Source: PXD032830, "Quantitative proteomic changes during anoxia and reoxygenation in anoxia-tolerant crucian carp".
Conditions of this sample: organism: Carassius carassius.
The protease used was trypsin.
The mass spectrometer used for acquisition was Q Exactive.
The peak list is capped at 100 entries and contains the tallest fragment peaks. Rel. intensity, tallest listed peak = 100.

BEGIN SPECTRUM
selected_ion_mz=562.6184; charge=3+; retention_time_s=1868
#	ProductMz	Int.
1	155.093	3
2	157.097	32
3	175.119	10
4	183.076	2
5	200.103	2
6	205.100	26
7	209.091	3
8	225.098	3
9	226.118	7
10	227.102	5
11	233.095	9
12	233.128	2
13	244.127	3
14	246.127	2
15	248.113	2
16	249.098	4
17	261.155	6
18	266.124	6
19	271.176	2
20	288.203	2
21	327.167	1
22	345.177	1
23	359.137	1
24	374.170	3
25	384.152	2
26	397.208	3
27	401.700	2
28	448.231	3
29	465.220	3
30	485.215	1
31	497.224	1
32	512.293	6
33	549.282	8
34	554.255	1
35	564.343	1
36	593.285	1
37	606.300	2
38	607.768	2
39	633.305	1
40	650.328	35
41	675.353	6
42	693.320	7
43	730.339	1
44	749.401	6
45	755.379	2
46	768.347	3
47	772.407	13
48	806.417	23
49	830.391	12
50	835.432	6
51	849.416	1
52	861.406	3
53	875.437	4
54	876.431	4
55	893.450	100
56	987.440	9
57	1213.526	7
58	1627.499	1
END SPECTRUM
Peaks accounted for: 261.155 = y2 +NK; 675.353 = y11^2+; 266.124 = b2 +HQ; 465.220 = b4 +AQ; 693.320 = b6 +ID; 830.391 = b7 +H; 497.224 = b8^2+ +Y; 1213.526 = b10 +YG; 244.127 = y2-NH3; 248.113 = b2-H2O; 249.098 = b2-NH3
Shortlist:
* HQAQIDHYYGLVNK (90%)
Modified residues: none
Calculated mass: 1684.8322 Da
Precursor mass error: +0.7 ppm
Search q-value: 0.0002
Measured neutral mass: 1684.833 Da